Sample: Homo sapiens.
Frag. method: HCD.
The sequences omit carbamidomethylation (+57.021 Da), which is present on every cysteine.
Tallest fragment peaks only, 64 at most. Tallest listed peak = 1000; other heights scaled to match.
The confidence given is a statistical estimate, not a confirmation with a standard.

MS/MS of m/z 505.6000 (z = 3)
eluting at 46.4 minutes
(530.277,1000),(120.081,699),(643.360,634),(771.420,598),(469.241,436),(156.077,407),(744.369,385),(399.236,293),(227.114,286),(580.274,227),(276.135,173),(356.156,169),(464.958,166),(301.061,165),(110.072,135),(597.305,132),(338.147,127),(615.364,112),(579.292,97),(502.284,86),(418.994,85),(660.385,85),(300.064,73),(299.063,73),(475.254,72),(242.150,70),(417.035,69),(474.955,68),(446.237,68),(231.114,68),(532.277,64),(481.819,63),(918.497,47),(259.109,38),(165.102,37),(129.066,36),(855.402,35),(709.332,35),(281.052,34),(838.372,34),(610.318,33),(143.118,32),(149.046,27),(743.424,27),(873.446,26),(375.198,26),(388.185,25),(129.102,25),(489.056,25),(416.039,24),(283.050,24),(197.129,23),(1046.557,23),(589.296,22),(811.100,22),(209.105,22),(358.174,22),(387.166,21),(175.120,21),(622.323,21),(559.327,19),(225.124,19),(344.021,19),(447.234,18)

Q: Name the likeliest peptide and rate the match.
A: RLEMLQFQIEAH, 99%

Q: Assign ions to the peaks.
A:
110.072	immonium H
120.081	immonium F
156.077	y1
209.105	y2-18
227.114	y2
242.150	LQ internal
276.135	QF internal
338.147	y3-18
356.156	y3
399.236	b3
469.241	y4
502.284	a4
530.277	b4
579.292	y5-18
580.274	y5-17
597.305	y5
615.364	a5
643.360	b5
743.424	a6
744.369	y6
771.420	b6
855.402	y7-17
918.497	b7
1046.557	b8

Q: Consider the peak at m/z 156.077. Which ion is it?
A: Ion y1 is the peak at m/z 156.077: the last residue (H), charge 1+.

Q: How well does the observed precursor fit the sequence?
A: theoretical_mz=505.5977; error=+4.6 ppm.